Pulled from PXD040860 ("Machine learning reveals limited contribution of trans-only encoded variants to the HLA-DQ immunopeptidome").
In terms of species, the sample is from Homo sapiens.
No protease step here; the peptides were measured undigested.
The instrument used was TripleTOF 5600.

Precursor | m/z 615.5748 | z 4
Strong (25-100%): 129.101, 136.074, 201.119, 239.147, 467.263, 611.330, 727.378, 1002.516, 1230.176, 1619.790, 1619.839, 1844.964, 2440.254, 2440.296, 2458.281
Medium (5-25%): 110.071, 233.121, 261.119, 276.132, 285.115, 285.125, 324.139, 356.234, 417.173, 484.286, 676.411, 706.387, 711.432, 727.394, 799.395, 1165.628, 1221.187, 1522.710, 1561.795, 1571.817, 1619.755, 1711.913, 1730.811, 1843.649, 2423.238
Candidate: EVKQKVQPYLDEFQKKWHE - 90%
Calculated monoisotopic mass: 2458.2645 Da
Explained intensity: 25%
Backbone bonds with an ion: 6 of 18
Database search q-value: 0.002
Protein match: Apolipoprotein A-I (APOA1, P15497)
Location: 115-133
Peaks accounted for: y12 1619.790, y7 1002.516, b4-H2O 467.263, imm(Y) 136.074, y2 285.115, y11 1522.710, y18^2 1165.628, y5 727.394, internal-QKVQ 484.286, imm(H) 110.071, y13-NH3 1730.811